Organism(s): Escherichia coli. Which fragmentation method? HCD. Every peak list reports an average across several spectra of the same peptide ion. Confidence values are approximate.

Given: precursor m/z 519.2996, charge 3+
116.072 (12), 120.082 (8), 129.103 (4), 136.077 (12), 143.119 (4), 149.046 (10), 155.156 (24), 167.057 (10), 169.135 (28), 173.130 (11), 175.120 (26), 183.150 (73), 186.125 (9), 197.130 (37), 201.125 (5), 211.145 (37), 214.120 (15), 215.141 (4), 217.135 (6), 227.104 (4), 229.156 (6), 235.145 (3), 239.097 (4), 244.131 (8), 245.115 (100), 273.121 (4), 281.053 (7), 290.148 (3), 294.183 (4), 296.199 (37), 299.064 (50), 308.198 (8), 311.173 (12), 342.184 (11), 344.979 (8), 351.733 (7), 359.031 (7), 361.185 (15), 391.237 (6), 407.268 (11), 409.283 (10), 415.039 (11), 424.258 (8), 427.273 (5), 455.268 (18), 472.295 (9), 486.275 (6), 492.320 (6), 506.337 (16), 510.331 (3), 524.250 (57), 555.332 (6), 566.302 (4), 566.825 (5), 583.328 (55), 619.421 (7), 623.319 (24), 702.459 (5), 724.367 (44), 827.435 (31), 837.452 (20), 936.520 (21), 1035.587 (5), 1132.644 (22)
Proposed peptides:
- [Carbamyl]-GLPIPVVITVYADR [99%]
Modifications: carbamylation on the N-terminus; Molecular formula: C72H118N18O20; Protein: Large ribosomal subunit protein uL11 (rplK, P0A7J7); Stretches of unproven order: G1-L2
Labelled peaks: 175.12: y1, 290.15: y2, 361.19: y3, 524.25: y4, 623.32: y5, 724.37: y6, 837.45: y7, 936.52: y8, 1035.59: y9, 1132.64: y10, 566.83: y10^2, 214.12: b2, 311.17: b3, 424.26: b4, 273.12: y2-NH3, 186.13: a2, 296.20: int(PVV), 308.20: int(PIP), 407.27: int(PIPV), 409.28: int(IPVV), 506.34: int(PIPVV), 510.33: int(PVVIT), 619.42: int(PIPVVI), 136.08: imm. Y